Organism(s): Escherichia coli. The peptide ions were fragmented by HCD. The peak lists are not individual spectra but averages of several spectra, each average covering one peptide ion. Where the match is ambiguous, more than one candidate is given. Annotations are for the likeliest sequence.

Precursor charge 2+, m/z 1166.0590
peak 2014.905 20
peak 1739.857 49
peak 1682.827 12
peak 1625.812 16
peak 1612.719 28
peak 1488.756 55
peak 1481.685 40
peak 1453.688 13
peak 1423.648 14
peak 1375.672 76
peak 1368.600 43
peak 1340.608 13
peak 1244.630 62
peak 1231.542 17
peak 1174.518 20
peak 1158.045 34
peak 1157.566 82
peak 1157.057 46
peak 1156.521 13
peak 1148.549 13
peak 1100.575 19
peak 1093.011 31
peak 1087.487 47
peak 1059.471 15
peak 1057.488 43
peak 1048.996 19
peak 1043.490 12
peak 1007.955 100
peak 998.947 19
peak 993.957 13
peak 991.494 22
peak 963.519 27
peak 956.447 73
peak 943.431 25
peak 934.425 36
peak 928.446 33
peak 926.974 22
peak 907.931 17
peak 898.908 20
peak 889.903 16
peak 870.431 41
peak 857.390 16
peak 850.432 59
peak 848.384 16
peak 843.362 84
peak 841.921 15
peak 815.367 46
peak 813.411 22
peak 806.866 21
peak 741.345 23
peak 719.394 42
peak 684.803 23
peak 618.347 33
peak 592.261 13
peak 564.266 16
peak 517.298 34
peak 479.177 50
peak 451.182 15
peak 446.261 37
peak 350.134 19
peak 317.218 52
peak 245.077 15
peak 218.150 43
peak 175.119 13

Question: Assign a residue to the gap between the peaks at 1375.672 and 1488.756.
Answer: Gap: 113.084 | Match: leucine or isoleucine (L/I) | Residue mass: 113.084

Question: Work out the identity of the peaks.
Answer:
y2 +AK: 218.150
y3 +V: 317.218
y4 +E: 446.261
y5 +A: 517.298
y6 +T: 618.347
y7 +T: 719.394
y8 +M: 850.432
y9 +I: 963.519
y10 +H: 1100.575
y12 +SG: 1244.630
y13 +M: 1375.672
y14 +L: 1488.756
y15 +H: 1625.812
y15++: 813.411
y16 +G: 1682.827
y16++: 841.921
y17 +G: 1739.857
y17++: 870.431
y18++ +I: 926.974
y19++ +E: 991.494
b3 +FSD: 350.134
b4 +E: 479.177
b5 +I: 592.261
b8 +GGH: 843.362
b9 +L: 956.447
b10 +M: 1087.487
b11 +S: 1174.518
b12 +G: 1231.542
b13 +H: 1368.600
b13++: 684.803
b14 +I: 1481.685
b14++: 741.345
b15 +M: 1612.719
b15++: 806.866
b16++ +T: 857.390
b18++ +TA: 943.431
b19 +E: 2014.905
b19++: 1007.955
b20++ +V: 1057.488
b21++ +A: 1093.011
b16-H2O++: 848.384
b17-H2O++: 898.908
b18-H2O++: 934.425
b19-H2O++: 998.947
a4: 451.182
a5: 564.266
a8: 815.367
a9: 928.446
a13: 1340.608
a14: 1453.688
parent-H2O++: 1157.057
internal DE: 245.077
parent-H2O++ M+1: 1157.566

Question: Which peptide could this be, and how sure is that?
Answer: FSDEIGGHLMSGHIMTTAEVAK (confidence 99%)